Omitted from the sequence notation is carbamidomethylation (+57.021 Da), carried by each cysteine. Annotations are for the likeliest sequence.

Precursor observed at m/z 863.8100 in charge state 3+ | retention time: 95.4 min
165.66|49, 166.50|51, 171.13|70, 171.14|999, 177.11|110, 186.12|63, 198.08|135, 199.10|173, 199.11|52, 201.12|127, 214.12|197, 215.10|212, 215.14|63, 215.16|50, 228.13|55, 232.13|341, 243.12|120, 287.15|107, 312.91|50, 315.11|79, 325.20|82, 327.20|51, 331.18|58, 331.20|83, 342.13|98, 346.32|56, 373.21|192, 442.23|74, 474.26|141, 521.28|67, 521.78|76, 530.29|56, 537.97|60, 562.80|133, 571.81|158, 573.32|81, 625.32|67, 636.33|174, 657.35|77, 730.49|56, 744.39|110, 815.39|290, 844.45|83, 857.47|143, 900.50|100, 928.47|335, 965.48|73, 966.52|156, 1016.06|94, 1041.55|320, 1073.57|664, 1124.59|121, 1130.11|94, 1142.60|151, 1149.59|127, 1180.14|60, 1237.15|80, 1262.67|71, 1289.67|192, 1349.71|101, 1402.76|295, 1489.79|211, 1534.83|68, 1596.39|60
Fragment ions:
1073.57  b19 2+
232.13  y2
928.47  b8
1041.55  b9
1402.76  b12
815.39  b7
215.10  y2-NH3
1489.79  b13
214.12  y2-H2O
1289.67  b11
636.33  b11-H2O 2+
571.81  b10 2+
966.52  b17 2+
1142.60  b10
562.80  b10-H2O 2+
201.12  internal-LS
1124.59  b10-H2O
900.50  b16-H2O 2+
1130.11  b20 2+
1016.06  b18 2+
844.45  b15-NH3 2+
331.20  y3
521.78  b9 2+ M+1
442.23  internal-LNVD
521.28  b9 2+
215.14  internal-LT
228.13  internal-LN
Best candidate: RIEEATDILTFLSKSLNVDIVNV (confident, 99%)
Theoretical neutral mass: 2588.4061 Da; Matched intensity: 54%; Order not fixed by the main ion series: R1-D7, K14-N17, N22-V23

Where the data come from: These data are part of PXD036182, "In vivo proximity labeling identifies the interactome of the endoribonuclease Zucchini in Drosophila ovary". The sample material stems from Drosophila melanogaster. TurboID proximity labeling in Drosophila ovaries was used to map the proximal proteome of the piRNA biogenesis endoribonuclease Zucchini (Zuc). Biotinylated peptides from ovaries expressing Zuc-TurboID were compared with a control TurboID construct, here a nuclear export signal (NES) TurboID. Experimental condition: material: ovary; extract: streptavidin-enriched biotinylated peptides. Proteolytic enzyme: trypsin. Mass spectrometer: Orbitrap Eclipse. Fragmentation method: HCD.